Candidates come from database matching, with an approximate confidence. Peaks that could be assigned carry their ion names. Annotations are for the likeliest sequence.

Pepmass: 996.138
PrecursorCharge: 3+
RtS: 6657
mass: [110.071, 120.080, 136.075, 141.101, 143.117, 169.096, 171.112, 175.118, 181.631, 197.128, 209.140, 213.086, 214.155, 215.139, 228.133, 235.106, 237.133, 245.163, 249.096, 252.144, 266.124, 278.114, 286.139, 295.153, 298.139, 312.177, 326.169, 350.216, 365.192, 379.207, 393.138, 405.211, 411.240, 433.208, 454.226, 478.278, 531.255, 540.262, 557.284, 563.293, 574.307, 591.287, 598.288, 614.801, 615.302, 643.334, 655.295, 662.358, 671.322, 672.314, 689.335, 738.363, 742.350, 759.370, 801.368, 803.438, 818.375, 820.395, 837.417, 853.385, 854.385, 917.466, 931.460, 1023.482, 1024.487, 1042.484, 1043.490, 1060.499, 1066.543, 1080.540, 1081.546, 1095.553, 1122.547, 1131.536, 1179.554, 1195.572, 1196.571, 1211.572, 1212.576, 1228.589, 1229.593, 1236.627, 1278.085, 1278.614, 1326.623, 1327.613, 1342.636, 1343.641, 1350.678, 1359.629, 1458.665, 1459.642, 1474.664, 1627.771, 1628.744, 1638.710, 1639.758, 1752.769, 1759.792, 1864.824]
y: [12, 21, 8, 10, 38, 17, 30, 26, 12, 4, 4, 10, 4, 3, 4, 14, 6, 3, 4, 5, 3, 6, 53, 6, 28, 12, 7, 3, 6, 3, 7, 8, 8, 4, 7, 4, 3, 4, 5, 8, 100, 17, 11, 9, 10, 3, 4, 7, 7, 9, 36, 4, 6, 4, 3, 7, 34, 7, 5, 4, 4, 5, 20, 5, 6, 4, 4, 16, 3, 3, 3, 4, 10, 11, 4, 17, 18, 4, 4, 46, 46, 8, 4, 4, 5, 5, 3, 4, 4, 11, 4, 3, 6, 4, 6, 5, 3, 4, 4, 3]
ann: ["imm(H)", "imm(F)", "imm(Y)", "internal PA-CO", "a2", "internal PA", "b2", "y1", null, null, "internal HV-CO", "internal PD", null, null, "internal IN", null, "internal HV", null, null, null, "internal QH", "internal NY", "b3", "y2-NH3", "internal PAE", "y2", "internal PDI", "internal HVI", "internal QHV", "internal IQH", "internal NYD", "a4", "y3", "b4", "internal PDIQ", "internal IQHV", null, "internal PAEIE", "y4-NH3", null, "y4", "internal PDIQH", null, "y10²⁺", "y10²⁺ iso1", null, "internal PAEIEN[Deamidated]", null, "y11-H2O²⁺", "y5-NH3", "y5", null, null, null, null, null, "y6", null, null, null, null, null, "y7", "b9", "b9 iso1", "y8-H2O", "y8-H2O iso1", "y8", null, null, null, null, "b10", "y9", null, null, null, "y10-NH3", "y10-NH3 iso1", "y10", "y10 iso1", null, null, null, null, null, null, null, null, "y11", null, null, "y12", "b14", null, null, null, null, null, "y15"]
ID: GLDFPDIQHVINYDMPAEIEN[Deamidated]YVHR [99%]
Mods: deamidation on N21; Elemental formula: C134H196N34O42S; Monoisotopic mass: 2985.3967 Da; Explained intensity: 76%; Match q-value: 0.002

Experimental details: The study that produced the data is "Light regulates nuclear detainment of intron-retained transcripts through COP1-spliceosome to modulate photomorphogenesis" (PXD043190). Sampled organism(s): Arabidopsis thaliana. Peptides were produced with trypsin as the protease. The instrument in this experiment was Orbitrap Fusion; ions were fragmented by HCD.